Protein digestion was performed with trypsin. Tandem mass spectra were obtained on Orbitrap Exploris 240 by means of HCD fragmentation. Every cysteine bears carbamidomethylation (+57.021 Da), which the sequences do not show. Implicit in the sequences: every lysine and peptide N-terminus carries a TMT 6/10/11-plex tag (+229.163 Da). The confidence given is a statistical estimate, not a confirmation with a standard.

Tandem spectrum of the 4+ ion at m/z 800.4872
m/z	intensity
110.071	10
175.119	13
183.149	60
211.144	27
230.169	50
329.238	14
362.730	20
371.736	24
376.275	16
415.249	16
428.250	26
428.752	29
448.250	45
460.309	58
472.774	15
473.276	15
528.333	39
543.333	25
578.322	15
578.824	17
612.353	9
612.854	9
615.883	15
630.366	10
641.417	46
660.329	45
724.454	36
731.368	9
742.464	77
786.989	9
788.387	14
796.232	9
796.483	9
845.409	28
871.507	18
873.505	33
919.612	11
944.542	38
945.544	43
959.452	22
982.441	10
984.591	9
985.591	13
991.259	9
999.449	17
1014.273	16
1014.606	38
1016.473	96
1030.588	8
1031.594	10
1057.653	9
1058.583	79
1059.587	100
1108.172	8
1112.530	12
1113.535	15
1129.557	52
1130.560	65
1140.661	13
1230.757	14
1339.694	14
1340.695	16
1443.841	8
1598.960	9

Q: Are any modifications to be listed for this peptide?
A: Modifications to report: none.

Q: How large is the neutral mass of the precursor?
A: By the relation M = (m/z − 1.00728) × 4, M is 3197.920 Da.

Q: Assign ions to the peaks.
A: y1 +K at 376.275 | y3 +WK at 919.612 | y3²⁺ at 460.309 | y6 +PVD at 1230.757 | y6²⁺ at 615.883 | y10 at 1598.960 | y13²⁺ +GTK at 1057.653 | y14²⁺ +T at 1108.172 | b1 +V at 329.238 | b3 +VD at 543.333 | b4 +S at 630.366 | b6 +LQ at 871.507 | b7 +L at 984.591 | b18²⁺ at 1140.661 | b4-H2O at 612.353 | prec-NH3⁴⁺ at 796.232 | tag ion at 230.169 | prec-NH3⁴⁺+i at 796.483

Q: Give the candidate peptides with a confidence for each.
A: VVDSLQLTGTKPVATPVDWKK [0.99]
Another precursor seems to contribute: GQILTMANPIIGNGGAPDTTAR, 3+, precursor 799.76. Ions: y1 at 175.119 | b2 at 415.249 | y4 at 448.250 | b3 at 528.333 | b4 at 641.417 | y6 at 660.329 | y7 at 731.368 | b5 at 742.464 | y8 at 788.387 | y9 at 845.409 | b6 at 873.505 | b7 at 944.542 | y10 at 959.452 | y11 at 1016.473 | b8 at 1058.583 | y12 at 1129.557 | y14 at 1339.694